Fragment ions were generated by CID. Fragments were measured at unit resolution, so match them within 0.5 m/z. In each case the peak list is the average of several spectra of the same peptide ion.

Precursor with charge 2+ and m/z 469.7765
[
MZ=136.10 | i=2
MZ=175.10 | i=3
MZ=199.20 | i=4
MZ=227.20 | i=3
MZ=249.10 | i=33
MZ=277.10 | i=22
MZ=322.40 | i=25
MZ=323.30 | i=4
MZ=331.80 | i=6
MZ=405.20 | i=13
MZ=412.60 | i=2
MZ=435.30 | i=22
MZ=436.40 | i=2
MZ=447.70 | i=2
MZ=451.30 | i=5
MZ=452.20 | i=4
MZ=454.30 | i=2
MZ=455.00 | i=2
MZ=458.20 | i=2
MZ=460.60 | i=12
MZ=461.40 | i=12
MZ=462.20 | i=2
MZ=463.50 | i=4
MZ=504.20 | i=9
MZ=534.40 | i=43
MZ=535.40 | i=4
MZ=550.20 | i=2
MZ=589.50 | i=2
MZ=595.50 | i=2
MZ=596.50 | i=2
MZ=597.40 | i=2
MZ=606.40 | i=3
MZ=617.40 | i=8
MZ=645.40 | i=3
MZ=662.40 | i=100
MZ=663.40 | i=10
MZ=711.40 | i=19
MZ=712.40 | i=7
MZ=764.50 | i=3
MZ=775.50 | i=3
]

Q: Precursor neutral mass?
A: Multiplying (m/z − 1.00728) by 2 gives a neutral mass of 937.538 Da.

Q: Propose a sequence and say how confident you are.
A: YLQVIFR
Certainty: 99%
Alternative assignments: none

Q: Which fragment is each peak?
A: 175.10 y_1, 322.40 y_2, 435.30 y_3, 534.40 y_4, 662.40 y_5, 331.80 y_5++, 775.50 y_6, 277.10 b_2, 405.20 b_3, 504.20 b_4, 617.40 b_5, 764.50 b_6, 645.40 y_5-NH3, 249.10 a_2, 460.60 p-H2O++, 436.40 y_3 iso1, 535.40 y_4 iso1, 663.40 y_5 iso1

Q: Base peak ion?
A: What appears at m/z 662.40 is y_5, namely the last 5 residues (QVIFR), charge 1+.

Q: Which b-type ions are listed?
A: b2, b3, b4, b5 and b6.

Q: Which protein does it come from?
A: Probable acid phosphatase SPBC4.06 (SPBC4.06, Q9USS6), residues 28 to 34.

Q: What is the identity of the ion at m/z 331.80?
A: Assignment for m/z 331.80: y_5++, i.e. the last 5 residues (QVIFR), charge 2+.